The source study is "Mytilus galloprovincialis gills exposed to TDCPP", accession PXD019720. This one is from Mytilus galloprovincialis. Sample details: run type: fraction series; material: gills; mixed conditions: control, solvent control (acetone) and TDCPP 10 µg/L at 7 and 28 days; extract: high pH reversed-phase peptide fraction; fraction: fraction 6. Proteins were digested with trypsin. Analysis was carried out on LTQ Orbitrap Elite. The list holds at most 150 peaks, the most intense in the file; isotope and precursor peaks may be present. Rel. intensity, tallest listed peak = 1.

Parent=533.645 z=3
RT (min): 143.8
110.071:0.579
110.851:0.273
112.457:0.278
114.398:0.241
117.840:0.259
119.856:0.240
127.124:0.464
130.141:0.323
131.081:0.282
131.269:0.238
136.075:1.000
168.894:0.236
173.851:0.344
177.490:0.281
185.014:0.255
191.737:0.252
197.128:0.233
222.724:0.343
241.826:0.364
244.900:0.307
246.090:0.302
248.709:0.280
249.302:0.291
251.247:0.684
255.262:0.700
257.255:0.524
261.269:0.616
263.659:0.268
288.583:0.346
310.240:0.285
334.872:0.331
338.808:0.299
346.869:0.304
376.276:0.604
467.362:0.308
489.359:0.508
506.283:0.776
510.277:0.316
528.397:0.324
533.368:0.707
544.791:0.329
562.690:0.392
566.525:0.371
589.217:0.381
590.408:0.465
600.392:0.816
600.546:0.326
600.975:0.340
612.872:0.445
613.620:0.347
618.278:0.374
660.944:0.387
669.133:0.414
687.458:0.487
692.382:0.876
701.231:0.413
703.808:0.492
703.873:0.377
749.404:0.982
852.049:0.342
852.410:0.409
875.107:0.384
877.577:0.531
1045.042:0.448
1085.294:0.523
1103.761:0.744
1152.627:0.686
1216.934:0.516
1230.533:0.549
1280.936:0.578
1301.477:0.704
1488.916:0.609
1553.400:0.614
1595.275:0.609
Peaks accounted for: 376.276 is y1 +K(tmt) | 489.359 is y2 +L | 590.408 is y3 +T | 687.458 is y4 +P | 506.283 is b2 +(tmt)-FE | 692.382 is b4 +VS | 749.404 is b5 +G | 136.075 is immonium Y | 127.124 is reporter | 130.141 is reporter
Sequences that fit:
- (tmt)-FEVSGYPTLK(tmt) - 0.99
Monoisotopic mass: 1597.9121 Da
Matched intensity: 20%
Source protein: Protein disulfide-isomerase (MGAL_10B042352, A0A8B6BL85)
Location: 108-117
Order not shown by the fragments: F1-E2, V3-S4